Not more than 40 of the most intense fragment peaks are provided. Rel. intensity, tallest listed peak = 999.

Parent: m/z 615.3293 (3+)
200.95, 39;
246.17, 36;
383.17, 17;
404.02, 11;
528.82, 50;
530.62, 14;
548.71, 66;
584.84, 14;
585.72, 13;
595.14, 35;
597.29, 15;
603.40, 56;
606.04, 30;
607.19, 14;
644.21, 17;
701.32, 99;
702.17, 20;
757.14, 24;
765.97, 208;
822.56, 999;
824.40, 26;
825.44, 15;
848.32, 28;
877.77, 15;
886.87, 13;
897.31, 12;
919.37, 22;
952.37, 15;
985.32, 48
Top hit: AELENVQLDSDKLIEK - 99%
Formula: C79H134N20O30
Monoisotopic mass: 1842.9575 Da
Precursor mass error: +4.7 ppm
Backbone bonds with an ion: 4 of 15
From protein: Glucose-1-phosphate adenylyltransferase (C8U37_105120, A0A2T5IN24)
Position in protein: 216-231
Residues whose order the peaks leave open: A1-E2, N5-V6, Q7-K16
Interpreted peaks:
200.95, 39 [b(2)];
246.17, 36 [none];
383.17, 17 [none];
404.02, 11 [none];
528.82, 50 [none];
530.62, 14 [none];
548.71, 66 [y(14)+++];
584.84, 14 [none];
585.72, 13 [none];
595.14, 35 [y(10)++];
597.29, 15 [none];
603.40, 56 [none];
606.04, 30 [none];
607.19, 14 [none];
644.21, 17 [none];
701.32, 99 [y(12)++];
702.17, 20 [none];
757.14, 24 [y(13)-H2O++];
765.97, 208 [y(13)++];
822.56, 999 [y(14)++];
824.40, 26 [none];
825.44, 15 [none];
848.32, 28 [none];
877.77, 15 [none];
886.87, 13 [none];
897.31, 12 [none];
919.37, 22 [none];
952.37, 15 [none];
985.32, 48 [none]

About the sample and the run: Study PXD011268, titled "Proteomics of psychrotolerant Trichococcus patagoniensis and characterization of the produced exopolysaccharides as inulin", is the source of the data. The sample derives from Trichococcus patagoniensis. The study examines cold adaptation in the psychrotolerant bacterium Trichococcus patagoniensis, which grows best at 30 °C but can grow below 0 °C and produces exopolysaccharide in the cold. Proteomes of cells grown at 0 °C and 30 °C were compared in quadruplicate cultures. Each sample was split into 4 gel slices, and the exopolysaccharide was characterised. Digestion enzyme: trypsin. Fragment spectra were generated by CID and measured on LTQ Orbitrap. Expect fragment mass errors of up to 0.5 m/z.